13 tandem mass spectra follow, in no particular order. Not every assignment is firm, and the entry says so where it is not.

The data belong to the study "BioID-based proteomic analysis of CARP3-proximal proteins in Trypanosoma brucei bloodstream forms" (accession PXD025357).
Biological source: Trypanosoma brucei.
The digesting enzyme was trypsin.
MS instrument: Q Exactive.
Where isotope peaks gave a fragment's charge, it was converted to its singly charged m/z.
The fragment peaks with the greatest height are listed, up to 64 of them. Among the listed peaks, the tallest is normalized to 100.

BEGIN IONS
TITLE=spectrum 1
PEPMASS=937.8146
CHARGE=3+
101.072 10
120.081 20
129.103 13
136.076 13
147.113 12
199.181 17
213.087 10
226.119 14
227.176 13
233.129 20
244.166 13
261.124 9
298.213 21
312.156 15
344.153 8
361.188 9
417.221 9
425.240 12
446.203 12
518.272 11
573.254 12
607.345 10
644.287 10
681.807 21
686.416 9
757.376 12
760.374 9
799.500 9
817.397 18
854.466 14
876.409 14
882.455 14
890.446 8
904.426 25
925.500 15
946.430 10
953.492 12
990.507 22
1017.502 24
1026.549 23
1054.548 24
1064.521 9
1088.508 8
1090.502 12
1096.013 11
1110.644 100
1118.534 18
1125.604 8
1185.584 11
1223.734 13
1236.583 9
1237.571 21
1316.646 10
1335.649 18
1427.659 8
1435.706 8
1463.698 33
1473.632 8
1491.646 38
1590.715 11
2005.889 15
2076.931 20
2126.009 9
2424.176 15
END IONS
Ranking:
* ADSGLEALK(fo)QTLSSQEVTATATASYLK [very low]
* ADSGLEALKQTLS(fo)SQEVTATATASYLK [very low]
* ADSGLEALKQTLSS(fo)QEVTATATASYLK [very low]
* ADSGLEALKQT(fo)LSSQEVTATATASYLK [very low]
Positional isomers that this scan does not fully resolve.
Fragment assignments for the leading candidate: 1026.549 (y10), 925.500 (y9), 854.466 (y8), 136.076 (imm. Y), 129.103 (y1-H2O), 757.376 (b8), 573.254 (b6), 147.113 (y1), 644.287 (b7), 101.072 (imm. Q), 1125.604 (y11)

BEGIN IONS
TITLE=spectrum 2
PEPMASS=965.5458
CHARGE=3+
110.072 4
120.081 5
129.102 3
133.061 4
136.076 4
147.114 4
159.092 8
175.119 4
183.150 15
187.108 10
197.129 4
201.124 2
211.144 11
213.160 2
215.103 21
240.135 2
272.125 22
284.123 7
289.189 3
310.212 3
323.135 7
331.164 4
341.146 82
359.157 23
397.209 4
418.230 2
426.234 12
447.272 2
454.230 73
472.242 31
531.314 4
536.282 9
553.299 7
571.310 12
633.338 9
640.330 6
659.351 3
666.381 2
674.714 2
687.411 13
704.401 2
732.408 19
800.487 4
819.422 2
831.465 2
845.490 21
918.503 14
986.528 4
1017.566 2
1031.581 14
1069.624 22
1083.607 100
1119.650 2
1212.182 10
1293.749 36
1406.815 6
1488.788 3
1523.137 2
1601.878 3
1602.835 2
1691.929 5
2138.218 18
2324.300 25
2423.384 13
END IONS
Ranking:
* (fo)-SVGSLVSVPVIHGEVLPLPGELGVIEAAK [medium]
* S(fo)VGSLVSVPVIHGEVLPLPGELGVIEAAK [very low]
Positional isomers that this scan does not fully resolve.
Protein match: Amidinotransferase (Tb04.2L9.440, Q581V1)
Fragment assignments for the leading candidate: 1083.607 (y11), 341.146 (b4-H2O), 454.230 (b5-H2O), 1293.749 (y13), 472.242 (b5), 2324.300 (y23), 359.157 (b4), 272.125 (b3), 1069.624 (y21^2), 215.103 (b2), 2138.218 (y21), 183.150 (internal LP-CO), 687.411 (y7), 2423.384 (y24), 571.310 (b6), 211.144 (internal LP), 1212.182 (y24^2), 187.108 (a2), 633.338 (internal PVIHGE), 284.123 (internal PGE), 553.299 (b6-H2O), 1406.815 (y14), 640.330 (b7-H2O), 1691.929 (y17), 331.164 (a4), 397.209 (internal LPGE), 800.487 (y8), 147.114 (y1), 531.314 (y5), 110.072 (imm. H), 197.129 (internal VP), 289.189 (y3), 1488.788 (b15), 1601.878 (b16), 129.102 (y1-H2O), 310.212 (internal PVI), 201.124 (y2-NH3), 447.272 (internal PVIH), 418.230 (y4), 213.160 (internal LV)

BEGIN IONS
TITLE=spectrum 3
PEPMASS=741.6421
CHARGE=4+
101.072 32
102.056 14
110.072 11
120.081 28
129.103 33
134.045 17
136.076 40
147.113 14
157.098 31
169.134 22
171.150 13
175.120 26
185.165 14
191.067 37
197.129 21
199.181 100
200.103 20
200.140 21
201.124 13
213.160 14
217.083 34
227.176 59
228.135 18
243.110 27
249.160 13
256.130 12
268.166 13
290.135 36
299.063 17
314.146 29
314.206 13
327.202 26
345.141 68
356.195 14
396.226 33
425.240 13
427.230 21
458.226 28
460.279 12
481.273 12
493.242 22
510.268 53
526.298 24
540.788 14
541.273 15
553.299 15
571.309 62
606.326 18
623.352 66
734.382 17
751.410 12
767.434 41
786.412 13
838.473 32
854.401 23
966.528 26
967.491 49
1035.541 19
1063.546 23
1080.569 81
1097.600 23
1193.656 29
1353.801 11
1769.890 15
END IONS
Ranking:
* LISEQPVAQNLVGDNQPTKLGELEGNAK isolated at M+1 [medium]
Fragment assignments: 199.181 (a2), 1080.569 (b10), 345.141 (internal SEQ), 623.352 (internal PVAQNL), 571.309 (b5), 227.176 (b2), 510.268 (internal PVAQN), 767.434 (b7), 129.103 (y1-H2O), 396.226 (internal QPVA), 838.473 (b8), 101.072 (imm. Q), 314.146 (internal AQN), 1193.656 (b11), 458.226 (internal ISEQ), 243.110 (internal GNA), 966.528 (b9), 327.202 (internal NLV), 1063.546 (b10-NH3), 427.230 (internal AQNL), 200.140 (y2-H2O), 1769.890 (y17), 553.299 (b5-H2O), 147.113 (y1), 356.195 (internal QNL), 102.056 (imm. E), 268.166 (internal PVA), 201.124 (y2-NH3), 314.206 (b3), 425.240 (b4-H2O)

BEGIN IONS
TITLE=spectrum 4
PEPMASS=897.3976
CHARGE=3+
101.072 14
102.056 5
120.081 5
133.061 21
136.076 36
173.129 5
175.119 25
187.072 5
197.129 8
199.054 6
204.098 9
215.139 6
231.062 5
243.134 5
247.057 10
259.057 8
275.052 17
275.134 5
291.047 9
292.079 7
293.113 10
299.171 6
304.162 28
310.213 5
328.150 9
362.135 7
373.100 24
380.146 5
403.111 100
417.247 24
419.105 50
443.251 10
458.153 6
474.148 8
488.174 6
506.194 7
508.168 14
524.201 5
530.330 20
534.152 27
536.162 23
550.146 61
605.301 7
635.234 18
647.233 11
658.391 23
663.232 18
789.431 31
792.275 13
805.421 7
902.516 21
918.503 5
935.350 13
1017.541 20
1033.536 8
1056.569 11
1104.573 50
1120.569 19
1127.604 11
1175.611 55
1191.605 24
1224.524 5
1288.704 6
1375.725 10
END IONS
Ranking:
* C(pyrocam)MQM(ox)LESGSYESIASDLMQLIER [low]
* C(pyrocam)M(ox)QMLESGSYESIASDLMQLIER [very low]
Positional isomers that this scan does not fully resolve.
Fragment assignments for the leading candidate: 403.111 (b3), 550.146 (b4), 1175.611 (y10), 1104.573 (y9), 136.076 (imm. Y), 789.431 (y6), 304.162 (y2), 175.119 (y1), 417.247 (y3), 658.391 (y5), 902.516 (y7), 1017.541 (y8), 530.330 (y4), 635.234 (a5), 663.232 (b5), 275.052 (b2), 101.072 (imm. Q), 792.275 (b6), 1375.725 (y12), 293.113 (internal YE), 443.251 (y7-NH3^2), 247.057 (a2), 362.135 (internal SYE-H2O), 1288.704 (y11), 215.139 (internal LE-CO), 243.134 (internal LE), 380.146 (internal SYE), 102.056 (imm. E)

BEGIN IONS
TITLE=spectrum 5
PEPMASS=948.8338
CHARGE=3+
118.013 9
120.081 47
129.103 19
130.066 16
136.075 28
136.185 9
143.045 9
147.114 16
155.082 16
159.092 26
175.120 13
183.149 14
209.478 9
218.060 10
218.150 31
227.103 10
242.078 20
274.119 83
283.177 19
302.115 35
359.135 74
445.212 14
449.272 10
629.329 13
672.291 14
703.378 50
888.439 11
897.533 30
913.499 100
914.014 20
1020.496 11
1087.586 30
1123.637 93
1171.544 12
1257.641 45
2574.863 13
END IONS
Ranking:
* DWGVDVFTVPGKGYSLPEPIQLLN(deam)AK [medium]
* DWGVDVFTVPGKGYSLPEPIQ(deam)LLNAK [very low]
Positional isomers that this scan does not fully resolve.
Protein match: Bifunctional ligase/repressor BirA (birA, P06709)
Fragment assignments for the leading candidate: 913.499 (y17^2), 1123.637 (y10), 274.119 (a2), 359.135 (b3), 120.081 (imm. F), 302.115 (b2), 218.150 (y2), 897.533 (y8), 136.075 (imm. Y), 159.092 (imm. W), 283.177 (internal PGK), 129.103 (y1-H2O), 155.082 (internal PG), 147.114 (y1), 672.291 (b6), 227.103 (internal PE), 449.272 (y8^2)

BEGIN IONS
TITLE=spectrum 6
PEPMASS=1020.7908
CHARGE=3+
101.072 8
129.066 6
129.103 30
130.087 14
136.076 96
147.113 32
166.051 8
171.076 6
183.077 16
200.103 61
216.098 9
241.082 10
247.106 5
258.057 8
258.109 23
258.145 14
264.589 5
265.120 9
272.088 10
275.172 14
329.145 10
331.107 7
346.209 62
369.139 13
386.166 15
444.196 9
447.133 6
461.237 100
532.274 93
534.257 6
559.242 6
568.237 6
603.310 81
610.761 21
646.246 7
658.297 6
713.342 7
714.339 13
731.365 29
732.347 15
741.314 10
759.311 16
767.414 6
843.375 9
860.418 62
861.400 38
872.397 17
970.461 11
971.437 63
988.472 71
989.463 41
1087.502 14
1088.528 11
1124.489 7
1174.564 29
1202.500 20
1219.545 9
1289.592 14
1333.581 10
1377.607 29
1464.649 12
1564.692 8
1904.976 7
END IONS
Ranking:
* AQN(deam)SEDILM(ox)NSLYTSSDSVQEQAADAQK [fairly high]
Modified residues: deamidation on N3 and oxidation on M9; Protein match: Acetyl-CoA carboxylase, putative (Tb08.10K10.720, Q57YR7)
Fragment assignments: 461.237 (y4), 136.076 (imm. Y), 532.274 (y5), 603.310 (y6), 988.472 (y9), 971.437 (y9-NH3), 860.418 (y8), 346.209 (y3), 200.103 (b2), 147.113 (y1), 129.103 (y1-H2O), 1174.564 (y11), 731.365 (y7), 258.109 (internal QE), 1202.500 (b11-H2O), 872.397 (b8), 759.311 (b7), 183.077 (b2-NH3), 732.347 (y14^2), 386.166 (internal QEQ), 258.145 (y2-NH3), 1289.592 (y12), 130.087 (y1-NH3), 275.172 (y2), 714.339 (y7-NH3), 970.461 (y9-H2O), 741.314 (b7-H2O), 1333.581 (b12), 329.145 (internal EQA), 843.375 (y8-NH3), 265.120 (internal YT), 1564.692 (y15), 101.072 (imm. Q), 447.133 (internal N(deam)SED), 247.106 (internal YT-H2O)

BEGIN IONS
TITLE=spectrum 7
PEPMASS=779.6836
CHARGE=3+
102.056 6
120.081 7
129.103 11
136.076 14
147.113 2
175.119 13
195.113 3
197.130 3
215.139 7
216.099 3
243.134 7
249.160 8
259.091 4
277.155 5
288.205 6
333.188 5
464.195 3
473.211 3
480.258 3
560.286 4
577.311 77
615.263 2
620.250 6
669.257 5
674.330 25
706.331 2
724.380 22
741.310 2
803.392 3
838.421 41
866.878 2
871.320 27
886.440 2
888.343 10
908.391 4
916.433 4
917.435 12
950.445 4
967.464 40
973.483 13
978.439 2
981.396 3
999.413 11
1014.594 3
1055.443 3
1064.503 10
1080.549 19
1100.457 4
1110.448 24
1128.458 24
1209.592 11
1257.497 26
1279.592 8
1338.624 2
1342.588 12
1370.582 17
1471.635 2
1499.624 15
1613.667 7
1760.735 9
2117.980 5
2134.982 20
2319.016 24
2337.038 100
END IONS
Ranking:
* SDNRED(-h2o)GDKEELENFPFSAR [low]
* SDNREDGD(-h2o)KEELENFPFSAR [low]
* SDNRE(-h2o)DGDKEELENFPFSAR [very low]
Positional isomers that this scan does not fully resolve.
Protein match: Sodium stibogluconate resistance protein (Tb07.27E10.660, Q57ZF5)
Fragment assignments for the leading candidate: 2337.038 (p), 577.311 (y5), 838.421 (y7), 967.464 (y8), 871.320 (b8), 1257.497 (b11), 1128.458 (b10), 1110.448 (b10-H2O), 724.380 (y6), 2134.982 (y18), 1080.549 (y9), 1370.582 (b12), 1499.624 (b13), 175.119 (y1), 1342.588 (a12), 999.413 (b9), 1209.592 (y10), 1760.735 (b15), 215.139 (internal EL-CO), 243.134 (internal EL), 120.081 (imm. F), 1613.667 (b14), 102.056 (imm. E), 620.250 (b11-H2O^2), 333.188 (y3), 560.286 (y5-NH3), 1100.457 (a10), 259.091 (internal EE), 950.445 (y8-NH3), 473.211 (b4), 981.396 (b9-H2O), 480.258 (y4), 1471.635 (a13), 1338.624 (y11), 741.310 (b13-H2O^2)

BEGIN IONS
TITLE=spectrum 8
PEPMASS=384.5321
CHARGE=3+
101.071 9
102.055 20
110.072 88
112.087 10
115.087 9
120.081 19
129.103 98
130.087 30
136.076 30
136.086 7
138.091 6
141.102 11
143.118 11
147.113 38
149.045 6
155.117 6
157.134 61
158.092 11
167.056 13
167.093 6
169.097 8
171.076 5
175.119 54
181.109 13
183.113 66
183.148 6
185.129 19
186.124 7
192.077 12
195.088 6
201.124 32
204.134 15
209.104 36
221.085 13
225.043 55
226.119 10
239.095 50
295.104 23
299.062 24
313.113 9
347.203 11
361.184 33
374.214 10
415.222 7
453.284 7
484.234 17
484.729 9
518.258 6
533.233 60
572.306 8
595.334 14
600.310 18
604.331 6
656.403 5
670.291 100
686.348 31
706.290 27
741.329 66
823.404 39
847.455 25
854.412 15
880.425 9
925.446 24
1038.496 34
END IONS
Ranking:
* LASGHNTN(-nh3)GLGK [low]
* LASGHN(-nh3)TNGLGK [very low]
Positional isomers that this scan does not fully resolve.
Fragment assignments for the leading candidate: 129.103 (y1-H2O), 110.072 (imm. H), 157.134 (a2), 823.404 (y8), 147.113 (y1), 1038.496 (y11), 686.348 (y7), 130.087 (y1-NH3), 295.104 (internal NTN(-nh3)-H2O), 185.129 (b2), 484.234 (y10^2), 204.134 (y2), 880.425 (y9), 313.113 (internal NTN(-nh3)), 572.306 (y6), 186.124 (y2-H2O)

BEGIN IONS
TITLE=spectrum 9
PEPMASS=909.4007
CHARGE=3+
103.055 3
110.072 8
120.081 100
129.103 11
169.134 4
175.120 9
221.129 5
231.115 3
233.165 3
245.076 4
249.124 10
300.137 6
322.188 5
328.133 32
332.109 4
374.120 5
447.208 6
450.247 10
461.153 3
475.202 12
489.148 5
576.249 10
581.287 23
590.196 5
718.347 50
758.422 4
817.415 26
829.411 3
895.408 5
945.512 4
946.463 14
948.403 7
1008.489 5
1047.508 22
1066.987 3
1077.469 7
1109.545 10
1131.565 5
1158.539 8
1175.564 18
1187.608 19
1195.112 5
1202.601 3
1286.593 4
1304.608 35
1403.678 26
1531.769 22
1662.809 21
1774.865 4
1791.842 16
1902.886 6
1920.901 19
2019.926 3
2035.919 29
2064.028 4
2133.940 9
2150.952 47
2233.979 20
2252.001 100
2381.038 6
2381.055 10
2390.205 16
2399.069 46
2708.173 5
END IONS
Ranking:
* C(pyrocam)ALFTDDEEMKVEQTEVHMQFR [medium]
Fragment assignments: 120.081 (imm. F), 2252.001 (y18), 718.347 (y5), 2150.952 (y17), 2399.069 (y19), 1304.608 (y10), 328.133 (b3), 2035.919 (y16), 1403.678 (y11), 817.415 (y6), 581.287 (y4), 1531.769 (y12), 1047.508 (y8), 1662.809 (y13), 2233.979 (y18-H2O), 1920.901 (y15), 1175.564 (y9), 1791.842 (y14), 946.463 (y7), 475.202 (b4), 2381.055 (y19-H2O), 576.249 (b5), 450.247 (y3), 249.124 (internal FT), 175.120 (y1), 2133.940 (y17-NH3), 110.072 (imm. H), 1158.539 (y9-NH3), 447.208 (a4), 1902.886 (y15-H2O), 300.137 (a3), 221.129 (internal FT-CO), 489.148 (internal DDEE), 374.120 (internal DEE), 322.188 (y2), 245.076 (internal DE), 1286.593 (y10-H2O), 332.109 (internal TDD), 231.115 (internal FT-H2O), 461.153 (internal TDDE)

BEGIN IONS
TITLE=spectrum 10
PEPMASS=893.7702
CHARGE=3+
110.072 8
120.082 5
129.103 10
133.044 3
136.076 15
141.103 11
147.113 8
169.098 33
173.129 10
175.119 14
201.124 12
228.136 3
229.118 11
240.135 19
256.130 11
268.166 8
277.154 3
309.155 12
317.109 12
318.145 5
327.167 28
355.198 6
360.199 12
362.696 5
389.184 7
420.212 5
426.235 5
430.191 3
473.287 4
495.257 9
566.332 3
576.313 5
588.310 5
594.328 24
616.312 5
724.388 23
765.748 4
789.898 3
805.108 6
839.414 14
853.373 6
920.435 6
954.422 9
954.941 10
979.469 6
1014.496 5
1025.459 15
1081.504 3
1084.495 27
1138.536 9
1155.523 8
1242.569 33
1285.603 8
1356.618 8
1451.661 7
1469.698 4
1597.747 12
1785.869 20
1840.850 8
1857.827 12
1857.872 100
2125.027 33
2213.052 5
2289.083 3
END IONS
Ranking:
* VEPAASPAVPYGAGGISAGGMN(deam)NHLGGAR [high]
Modified residues: deamidation on N22; Protein match: RNA-binding protein, putative (Tb11.01.5690, Q382C7)
Fragment assignments: 1857.872 (y20), 1242.569 (y13), 2125.027 (y23), 169.098 (internal PA), 327.167 (internal PAAS), 1084.495 (y11), 724.388 (y7), 240.135 (internal PAA), 136.076 (imm. Y), 839.414 (y8), 175.119 (y1), 360.199 (y4), 1597.747 (y18), 201.124 (a2), 141.103 (internal PA-CO), 229.118 (b2), 256.130 (internal ASP), 495.257 (internal PAASPA), 1155.523 (y12), 110.072 (imm. H), 268.166 (internal PAV), 1840.850 (y20-NH3), 389.184 (internal PYGA), 920.435 (y20-H2O^2), 355.198 (internal SPAV), 420.212 (y8^2), 1014.496 (y22^2), 362.696 (y7^2), 318.145 (internal PYG), 473.287 (y5), 1469.698 (y16), 228.136 (internal GGI)

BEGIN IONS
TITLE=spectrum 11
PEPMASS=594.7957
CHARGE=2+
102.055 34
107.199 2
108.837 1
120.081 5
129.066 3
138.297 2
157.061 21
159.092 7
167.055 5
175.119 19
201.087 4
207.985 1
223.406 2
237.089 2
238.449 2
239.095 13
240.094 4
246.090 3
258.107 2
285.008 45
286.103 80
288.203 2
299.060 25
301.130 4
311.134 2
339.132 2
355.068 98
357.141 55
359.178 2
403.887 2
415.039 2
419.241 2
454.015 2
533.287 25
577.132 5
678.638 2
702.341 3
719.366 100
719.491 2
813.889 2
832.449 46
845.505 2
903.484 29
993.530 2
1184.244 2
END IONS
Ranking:
* (fo)-GAEALWNMLR [fairly high]
Modified residues: formylation on the N-terminus; Protein match: Acetyl-CoA carboxylase, putative (Tb08.10K10.720, Q57YR7)
Fragment assignments: 719.366 (y5), 286.103 (b3), 357.141 (b4), 832.449 (y6), 102.055 (imm. E), 903.484 (y7), 533.287 (y4), 157.061 (b2), 175.119 (y1), 159.092 (imm. W), 301.130 (internal WN), 201.087 (internal AE), 702.341 (y5-NH3), 246.090 (internal NM), 129.066 (a2), 419.241 (y3), 258.107 (a3), 288.203 (y2), 339.132 (b4-H2O), 359.178 (internal NML)

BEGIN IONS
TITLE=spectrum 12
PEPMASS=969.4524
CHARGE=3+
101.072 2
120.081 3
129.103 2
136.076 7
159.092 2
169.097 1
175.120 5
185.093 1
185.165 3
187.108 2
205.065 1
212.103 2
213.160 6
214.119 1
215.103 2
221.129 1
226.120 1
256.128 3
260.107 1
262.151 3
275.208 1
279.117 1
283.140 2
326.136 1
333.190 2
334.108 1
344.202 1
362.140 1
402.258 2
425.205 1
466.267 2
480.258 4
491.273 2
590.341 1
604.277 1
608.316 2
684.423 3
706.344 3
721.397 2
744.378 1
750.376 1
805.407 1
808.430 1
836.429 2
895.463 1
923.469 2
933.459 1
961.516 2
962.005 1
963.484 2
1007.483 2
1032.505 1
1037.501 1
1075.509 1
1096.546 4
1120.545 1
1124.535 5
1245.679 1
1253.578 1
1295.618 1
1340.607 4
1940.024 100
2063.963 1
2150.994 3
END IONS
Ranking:
* VLMFVC(cam)VNPASYNASESNSS(fo)LQFASR [low]
* VLMFVC(cam)VNPASYNASESNS(fo)SLQFASR [very low]
Positional isomers that this scan does not fully resolve.
Protein match: Kinesin-like protein (Tb10.61.1750, Q388B7)
Fragment assignments for the leading candidate: 136.076 (imm. Y), 213.160 (b2), 1124.535 (y10), 175.120 (y1), 480.258 (y4), 1340.607 (y12), 256.128 (internal PAS), 185.165 (a2), 120.081 (imm. F), 262.151 (y2), 333.190 (y3), 283.140 (internal NPA), 608.316 (y5), 963.484 (b8), 491.273 (b4), 923.469 (y8), 836.429 (y7), 721.397 (y6), 101.072 (imm. Q), 1037.501 (y9), 344.202 (b3), 604.277 (internal PASYNA), 1253.578 (y11), 590.341 (b5), 750.376 (b6)

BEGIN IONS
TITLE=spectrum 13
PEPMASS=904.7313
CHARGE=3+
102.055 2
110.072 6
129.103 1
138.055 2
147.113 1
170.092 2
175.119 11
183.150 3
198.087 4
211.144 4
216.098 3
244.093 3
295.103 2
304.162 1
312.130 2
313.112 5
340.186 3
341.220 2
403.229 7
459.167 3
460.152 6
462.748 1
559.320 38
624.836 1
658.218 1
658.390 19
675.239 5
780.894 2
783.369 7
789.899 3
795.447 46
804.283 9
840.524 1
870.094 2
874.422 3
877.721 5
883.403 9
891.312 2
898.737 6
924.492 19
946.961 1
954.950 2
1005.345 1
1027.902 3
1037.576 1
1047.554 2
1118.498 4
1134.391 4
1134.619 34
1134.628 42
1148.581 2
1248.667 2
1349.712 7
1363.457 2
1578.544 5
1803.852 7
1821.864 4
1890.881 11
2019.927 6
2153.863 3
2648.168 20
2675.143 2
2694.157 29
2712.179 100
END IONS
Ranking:
* QSNM(ox)S(-h2o)EESGGEGGDTNPLEHVGVVER [very low]
* QSNM(ox)SE(-h2o)ESGGEGGDTNPLEHVGVVER [very low]
* QSNM(ox)SEE(-h2o)SGGEGGDTNPLEHVGVVER [very low]
* QSNM(ox)SEESGGEGGD(-h2o)TNPLEHVGVVER [very low]
Positional isomers that this scan does not fully resolve.
Protein match: Sodium stibogluconate resistance protein (Tb07.27E10.660, Q57ZF5)
Fragment assignments for the leading candidate: 2712.179 (p), 795.447 (y7), 1134.628 (y10), 559.320 (y5), 658.390 (y6), 924.492 (y8), 1890.881 (y19-H2O), 175.119 (y1), 804.283 (b7), 883.403 (p-CH4SO^3), 403.229 (y3), 1349.712 (y12), 1803.852 (y18-H2O), 110.072 (imm. H), 460.152 (b4-NH3), 898.737 (p-H2O^3), 2019.927 (y20-H2O), 313.112 (b3-NH3), 1578.544 (b16), 675.239 (b6), 1118.498 (y22^2), 1134.391 (b11), 211.144 (internal PL), 1821.864 (y18), 198.087 (b2-H2O), 183.150 (internal PL-CO), 1027.902 (b20^2), 216.098 (b2), 340.186 (internal PLE), 459.167 (b4-H2O), 244.093 (internal GGE), 789.899 (y15^2), 874.422 (y17-NH3^2), 2153.863 (b21), 312.130 (b3-H2O), 891.312 (b8), 954.950 (y19^2), 1363.457 (b14), 102.055 (imm. E), 1248.667 (y11), 780.894 (y15-H2O^2), 304.162 (y2), 624.836 (y11^2), 658.218 (b6-NH3), 1037.576 (y9), 1005.345 (b10), 462.748 (y8^2)